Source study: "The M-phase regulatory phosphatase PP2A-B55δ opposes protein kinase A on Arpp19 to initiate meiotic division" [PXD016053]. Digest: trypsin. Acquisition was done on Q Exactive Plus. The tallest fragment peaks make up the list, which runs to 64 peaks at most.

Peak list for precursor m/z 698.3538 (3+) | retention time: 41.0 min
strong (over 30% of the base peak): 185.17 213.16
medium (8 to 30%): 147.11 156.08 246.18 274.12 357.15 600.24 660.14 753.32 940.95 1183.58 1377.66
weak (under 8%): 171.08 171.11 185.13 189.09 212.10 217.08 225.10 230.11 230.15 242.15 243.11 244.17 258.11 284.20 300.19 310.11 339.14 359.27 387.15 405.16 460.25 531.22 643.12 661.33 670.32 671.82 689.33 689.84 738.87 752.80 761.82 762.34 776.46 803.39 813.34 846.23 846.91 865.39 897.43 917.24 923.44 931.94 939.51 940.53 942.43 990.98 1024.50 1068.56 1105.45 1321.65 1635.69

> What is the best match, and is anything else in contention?
LVSTSEVGHDEYSTQTLVK (confidence 99%)

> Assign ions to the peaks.
185.17 → a_2
213.16 → b_2
940.95 → y_17^2
246.18 → y_2
1183.58 → y_10
1377.66 → y_12
147.11 → y_1
776.46 → y_7
846.91 → y_15^2
738.87 → y_13^2
230.11 → internal-TQ
189.09 → internal-ST
897.43 → y_16^2
217.08 → internal-SE
1068.56 → y_9
359.27 → y_3
689.33 → y_12^2
931.94 → y_17-H2O^2
405.16 → internal-STSE
300.19 → b_3
171.08 → internal-ST-H2O
939.51 → y_8
803.39 → y_14^2
212.10 → internal-TQ-H2O
310.11 → internal-GHD